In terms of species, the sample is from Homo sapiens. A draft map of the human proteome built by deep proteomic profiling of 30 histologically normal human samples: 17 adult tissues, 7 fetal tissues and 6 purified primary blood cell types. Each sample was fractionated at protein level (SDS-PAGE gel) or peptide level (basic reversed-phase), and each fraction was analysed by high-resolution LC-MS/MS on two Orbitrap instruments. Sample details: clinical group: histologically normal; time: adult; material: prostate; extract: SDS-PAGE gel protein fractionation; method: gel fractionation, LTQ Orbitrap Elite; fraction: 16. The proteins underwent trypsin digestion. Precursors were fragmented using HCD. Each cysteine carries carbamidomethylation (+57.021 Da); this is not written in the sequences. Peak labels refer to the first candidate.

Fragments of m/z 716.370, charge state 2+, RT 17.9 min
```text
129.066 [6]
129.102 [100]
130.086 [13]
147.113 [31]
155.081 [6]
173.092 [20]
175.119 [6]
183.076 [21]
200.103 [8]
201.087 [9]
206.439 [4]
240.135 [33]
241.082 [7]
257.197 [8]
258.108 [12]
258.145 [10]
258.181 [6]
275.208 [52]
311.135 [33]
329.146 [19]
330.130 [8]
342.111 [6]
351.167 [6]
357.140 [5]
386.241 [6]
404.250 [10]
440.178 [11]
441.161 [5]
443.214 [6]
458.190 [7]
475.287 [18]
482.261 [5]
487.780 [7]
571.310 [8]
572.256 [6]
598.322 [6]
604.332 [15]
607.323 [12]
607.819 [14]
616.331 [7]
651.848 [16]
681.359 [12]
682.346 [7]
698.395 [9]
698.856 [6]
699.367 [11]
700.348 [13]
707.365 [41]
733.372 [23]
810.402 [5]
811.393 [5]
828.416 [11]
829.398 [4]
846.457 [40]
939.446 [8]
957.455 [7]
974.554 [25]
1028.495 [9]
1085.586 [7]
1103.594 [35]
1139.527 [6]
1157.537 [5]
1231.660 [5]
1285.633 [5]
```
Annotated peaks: 147.113 y_1 +K; 275.208 y_2 +K; 404.250 y_3 +E; 475.287 y_4 +A; 604.332 y_5 +Q(+0.98); 733.372 y_6 +E; 846.457 y_7 +L; 974.554 y_8 +K; 487.780 y_8²⁺; 1103.594 y_9 +E; 1231.660 y_10 +Q; 616.331 y_10²⁺; 651.848 y_11²⁺ +A; 201.087 b_2 +EA; 329.146 b_3 +Q; 458.190 b_4 +E; 699.367 b_6 +KL; 828.416 b_7 +E; 957.455 b_8 +Q(+0.98); 1028.495 b_9 +A; 1157.537 b_10 +E; 1285.633 b_11 +K; 129.102 y_1-H2O; 130.086 y_1-NH3; 257.197 y_2-H2O; 258.181 y_2-NH3; 386.241 y_3-H2O; 1085.586 y_9-H2O; 607.323 y_10-H2O²⁺; 607.819 y_10-NH3²⁺; 183.076 b_2-H2O; 311.135 b_3-H2O; 440.178 b_4-H2O; 441.161 b_4-NH3; 681.359 b_6-H2O; 682.346 b_6-NH3; 810.402 b_7-H2O; 939.446 b_8-H2O; 1139.527 b_10-H2O; 173.092 a_2; 707.365 prec-H2O²⁺; 200.103 internal AQ; 240.135 internal EK-H2O; 258.108 internal QE; 258.145 internal EK; 330.130 internal EQ(+0.98)A; 443.214 internal LEQ(+0.98)A
Proposed peptide: EAQEKLEQ(+0.98)AEKK
Assignment confidence: almost certain, 99%
Also possible: -
Elemental formula: C60H102N16O24
Calculated monoisotopic mass: 1430.7253 Da
Bonds covered: 11 of 11
Protein match: Tropomyosin beta chain (TPM2, P07951)
Species: Homo sapiens
Precursor neutral mass: 1430.725 Da